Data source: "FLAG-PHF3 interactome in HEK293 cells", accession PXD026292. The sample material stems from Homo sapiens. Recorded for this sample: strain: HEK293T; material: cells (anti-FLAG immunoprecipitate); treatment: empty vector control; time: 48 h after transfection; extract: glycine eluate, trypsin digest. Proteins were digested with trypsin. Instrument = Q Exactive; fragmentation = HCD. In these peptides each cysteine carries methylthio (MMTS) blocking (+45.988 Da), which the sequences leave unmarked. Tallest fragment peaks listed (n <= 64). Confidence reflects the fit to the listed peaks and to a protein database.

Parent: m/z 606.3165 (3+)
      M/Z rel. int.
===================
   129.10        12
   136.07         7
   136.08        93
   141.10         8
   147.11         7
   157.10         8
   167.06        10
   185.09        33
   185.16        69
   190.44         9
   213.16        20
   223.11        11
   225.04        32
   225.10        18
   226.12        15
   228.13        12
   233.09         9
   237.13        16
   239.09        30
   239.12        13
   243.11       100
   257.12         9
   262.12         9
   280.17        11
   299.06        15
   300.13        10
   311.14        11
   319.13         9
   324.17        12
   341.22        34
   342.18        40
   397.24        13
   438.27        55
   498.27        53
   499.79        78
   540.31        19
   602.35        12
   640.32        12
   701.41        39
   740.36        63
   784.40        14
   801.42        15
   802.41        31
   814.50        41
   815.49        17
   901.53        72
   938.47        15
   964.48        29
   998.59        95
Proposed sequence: VLQQAFNYLNQGVVHS
Match probability: 99%
Other possibilities: none found
Molecular formula: C82H125N23O24
Mass error: +0.5 ppm
Bonds covered: 9 of 15
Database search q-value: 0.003
Organism: Homo sapiens
Precursor neutral mass: 1815.928 Da
Order not shown by the fragments: V1-L2, Q4-A5, F6-N7, N10-Q11, G12-V13, H15-S16
Peak labels: 243.11 = y2 | 342.18 = y3 | 498.27 = y5 | 740.36 = y7 | 213.16 = b2 | 341.22 = b3 | 540.31 = b5 | 801.42 = b7 | 964.48 = b8 | 225.10 = y2-H2O | 324.17 = y3-H2O | 784.40 = b7-NH3 | 185.16 = a2 | 129.10 = int GV-CO | 157.10 = int GV | 228.13 = int LN | 237.13 = int VH | 257.12 = int QQ | 262.12 = int FN | 300.13 = int NQG | 136.08 = imm Y